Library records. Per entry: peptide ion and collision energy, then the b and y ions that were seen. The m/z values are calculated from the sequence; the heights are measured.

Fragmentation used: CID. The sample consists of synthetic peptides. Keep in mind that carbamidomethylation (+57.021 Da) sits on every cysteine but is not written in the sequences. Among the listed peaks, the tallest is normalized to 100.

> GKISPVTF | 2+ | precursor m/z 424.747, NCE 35
"166.086","48" "y1"
"186.124","12" "b2"
"242.150","1" "b5++"
"267.134","63" "y2"
"291.684","1" "b6++"
"299.208","9" "b3"
"342.208","12" "b7++"
"366.202","3" "y3"
"386.240","100" "b4"
"396.237","1" "y7++"
"463.255","91" "y4"
"483.293","2" "b5"
"550.287","17" "y5"
"582.361","66" "b6"
"663.371","15" "y6"
"683.409","88" "b7"

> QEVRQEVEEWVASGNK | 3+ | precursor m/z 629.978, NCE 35
"203.108","1" "y4++"
"257.143","1" "b4++"
"258.108","2" "b2"
"261.156","1" "y2"
"288.161","1" "y6++"
"318.177","6" "y3"
"321.172","1" "b5++"
"357.177","1" "b3"
"381.201","3" "y7++"
"385.693","1" "b6++"
"405.209","19" "y4"
"435.227","4" "b7++"
"476.246","38" "y5"
"499.749","10" "b8++"
"510.243","3" "y9++"
"513.278","2" "b4"
"564.270","17" "b9++"
"575.315","21" "y6"
"624.299","100" "y11++"
"641.337","1" "b5"
"657.310","24" "b10++"
"688.328","1" "y12++"
"706.844","30" "b11++"
"742.362","28" "b12++"
"761.394","18" "y7"
"766.379","2" "y13++"
"770.379","2" "b6"
"785.878","15" "b13++"
"814.389","2" "b14++"
"815.913","12" "y14++"
"869.448","3" "b7"
"871.411","24" "b15++"
"880.434","2" "y15++"
"890.437","7" "y8"
"998.490","3" "b8"
"1019.479","7" "y9"
"1118.548","1" "y10"
"1127.533","4" "b9"
"1247.590","1" "y11"
"1313.612","1" "b10"
"1375.649","1" "y12"
"1412.680","1" "b11"

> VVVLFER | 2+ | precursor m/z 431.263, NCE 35
"175.119","1" "y1"
"199.144","32" "b2"
"298.213","12" "b3"
"304.162","2" "y2"
"332.195","6" "y5++"
"381.729","1" "y6++"
"411.297","13" "b4"
"451.230","20" "y3"
"558.365","2" "b5"
"564.314","23" "y4"
"663.382","100" "y5"
"687.408","1" "b6"
"762.451","2" "y6"

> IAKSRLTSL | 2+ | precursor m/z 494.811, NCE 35
"185.128","7" "b2"
"219.134","6" "y2"
"278.682","1" "b5++"
"295.187","1" "y5++"
"313.223","2" "b3"
"320.182","2" "y3"
"335.224","1" "b6++"
"338.703","1" "y6++"
"385.748","10" "b7++"
"400.255","2" "b4"
"402.751","100" "y7++"
"429.264","18" "b8++"
"433.266","1" "y4"
"438.269","76" "y8++"
"556.357","4" "b5"
"589.367","6" "y5"
"669.441","5" "b6"
"676.399","44" "y6"
"770.488","6" "b7"
"804.494","28" "y7"
"857.520","2" "b8"
"875.531","9" "y8"

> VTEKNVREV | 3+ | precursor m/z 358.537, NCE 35
"118.086","3" "y1"
"201.123","11" "b2"
"202.119","1" "y3++"
"251.653","1" "y4++"
"308.674","2" "y5++"
"330.166","2" "b3"
"336.190","1" "b6++"
"372.722","3" "y6++"
"403.230","4" "y3"
"414.240","1" "b7++"
"437.243","74" "y7++"
"458.261","1" "b4"
"478.762","7" "b8++"
"487.767","100" "y8++"
"502.298","1" "y4"
"572.304","1" "b5"
"616.341","1" "y5"
"744.436","1" "y6"